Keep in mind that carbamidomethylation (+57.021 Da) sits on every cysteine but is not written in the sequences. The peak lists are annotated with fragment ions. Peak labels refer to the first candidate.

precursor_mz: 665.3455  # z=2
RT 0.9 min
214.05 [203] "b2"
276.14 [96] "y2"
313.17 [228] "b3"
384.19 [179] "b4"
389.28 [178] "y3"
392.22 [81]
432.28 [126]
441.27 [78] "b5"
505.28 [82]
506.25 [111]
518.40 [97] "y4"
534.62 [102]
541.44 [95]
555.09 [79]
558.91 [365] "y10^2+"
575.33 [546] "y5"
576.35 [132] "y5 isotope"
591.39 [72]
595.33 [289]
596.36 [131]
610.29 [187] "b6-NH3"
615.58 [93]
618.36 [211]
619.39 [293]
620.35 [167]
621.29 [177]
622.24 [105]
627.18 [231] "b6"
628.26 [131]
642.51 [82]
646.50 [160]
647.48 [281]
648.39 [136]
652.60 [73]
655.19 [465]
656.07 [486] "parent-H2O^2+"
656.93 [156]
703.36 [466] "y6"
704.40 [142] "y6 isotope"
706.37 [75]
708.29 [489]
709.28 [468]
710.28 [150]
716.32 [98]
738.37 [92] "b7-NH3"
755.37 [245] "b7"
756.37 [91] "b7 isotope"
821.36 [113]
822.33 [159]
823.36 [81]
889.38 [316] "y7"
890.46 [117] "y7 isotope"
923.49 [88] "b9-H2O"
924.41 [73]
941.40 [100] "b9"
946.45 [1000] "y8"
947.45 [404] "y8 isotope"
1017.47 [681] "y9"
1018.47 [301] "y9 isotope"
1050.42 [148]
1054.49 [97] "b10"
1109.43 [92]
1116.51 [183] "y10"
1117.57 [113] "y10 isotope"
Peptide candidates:
#1 VNVAGWQGEITR	99%
Elemental formula: C58H92N18O18
Calculated mass: 1328.6837 Da
Explained intensity: 57%
Bond coverage: 9 of 11
Precursor neutral mass: 1328.676 Da
Order taken from the database: V1-N2, T11-R12

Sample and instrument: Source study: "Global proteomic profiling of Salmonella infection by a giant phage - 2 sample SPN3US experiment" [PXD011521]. Proteins were proteolysed with trypsin. The experiment used LTQ Orbitrap Velos as its mass spectrometer. Low-resolution MS/MS; allow 0.5 m/z on fragment masses.